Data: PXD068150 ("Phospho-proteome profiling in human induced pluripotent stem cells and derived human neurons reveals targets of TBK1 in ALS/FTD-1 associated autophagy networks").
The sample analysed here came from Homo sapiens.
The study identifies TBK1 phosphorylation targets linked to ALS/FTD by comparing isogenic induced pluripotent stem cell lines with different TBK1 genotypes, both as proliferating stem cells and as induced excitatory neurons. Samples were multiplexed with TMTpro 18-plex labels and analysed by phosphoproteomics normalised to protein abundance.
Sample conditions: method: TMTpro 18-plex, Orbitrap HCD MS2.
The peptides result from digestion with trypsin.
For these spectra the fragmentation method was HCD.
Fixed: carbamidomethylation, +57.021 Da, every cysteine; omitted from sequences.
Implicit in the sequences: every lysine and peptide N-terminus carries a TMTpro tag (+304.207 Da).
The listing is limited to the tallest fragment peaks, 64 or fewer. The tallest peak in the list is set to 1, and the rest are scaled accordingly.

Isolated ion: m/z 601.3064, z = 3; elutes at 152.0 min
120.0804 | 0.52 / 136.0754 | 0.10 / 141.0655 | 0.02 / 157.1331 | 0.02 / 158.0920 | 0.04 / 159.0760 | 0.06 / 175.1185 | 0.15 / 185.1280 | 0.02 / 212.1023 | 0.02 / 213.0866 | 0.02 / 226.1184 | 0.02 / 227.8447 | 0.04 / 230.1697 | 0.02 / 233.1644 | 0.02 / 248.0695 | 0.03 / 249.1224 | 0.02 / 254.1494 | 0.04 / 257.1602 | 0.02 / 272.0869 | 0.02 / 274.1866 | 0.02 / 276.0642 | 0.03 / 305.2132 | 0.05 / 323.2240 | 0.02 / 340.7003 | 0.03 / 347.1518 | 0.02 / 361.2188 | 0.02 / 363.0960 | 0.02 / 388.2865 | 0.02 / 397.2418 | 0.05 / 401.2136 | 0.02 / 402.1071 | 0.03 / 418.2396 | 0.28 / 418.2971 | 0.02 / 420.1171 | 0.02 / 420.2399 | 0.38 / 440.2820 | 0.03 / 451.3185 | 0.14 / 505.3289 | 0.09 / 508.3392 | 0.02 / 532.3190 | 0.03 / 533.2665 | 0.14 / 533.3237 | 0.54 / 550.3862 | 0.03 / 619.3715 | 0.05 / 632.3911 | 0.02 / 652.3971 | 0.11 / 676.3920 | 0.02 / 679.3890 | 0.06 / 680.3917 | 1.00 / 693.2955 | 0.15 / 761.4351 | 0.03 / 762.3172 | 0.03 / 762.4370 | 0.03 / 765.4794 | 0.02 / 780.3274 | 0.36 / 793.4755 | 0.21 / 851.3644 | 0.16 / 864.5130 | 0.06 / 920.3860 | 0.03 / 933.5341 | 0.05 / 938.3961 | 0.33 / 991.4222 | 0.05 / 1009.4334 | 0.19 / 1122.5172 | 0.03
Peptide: DIFLASASCDGSVR
Match confidence: 99%
Modified residues: only the fixed ones
Explained intensity: 85%
Cleavages seen: 13 of 13
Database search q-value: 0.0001
Source protein: WD repeat and HMG-box DNA-binding protein 1 (WDHD1, O75717)
Residues: 148-161
Residues whose order the peaks leave open: none
Fragment assignments: 175.1185 y1+, 274.1866 y2+, 361.2188 y3+, 418.2396 y4+, 533.2665 y5+, 693.2955 y6+, 347.1518 y6++, 780.3274 y7+, 851.3644 y8+, 938.3961 y9+, 1009.4334 y10+, 1122.5172 y11+, 420.2399 b1+, 533.3237 b2+, 680.3917 b3+, 793.4755 b4+, 864.5130 b5+, 158.0920 y1-NH3+, 257.1602 y2-NH3+, 401.2136 y4-NH3+, 762.3172 y7-H2O+, 920.3860 y9-H2O+, 991.4222 y10-H2O+, 933.5341 b6-H2O+, 505.3289 a2+, 652.3971 a3+, 765.4794 a4+, 141.0655 int(AS-H2O), 157.1331 int(LA-CO), 159.0760 int(AS), 185.1280 int(LA), 248.0695 int(SC), 276.0642 int(CD), 363.0960 int(SCD), 420.1171 int(SCDG), 120.0804 Imm-F, 305.2132 whole tag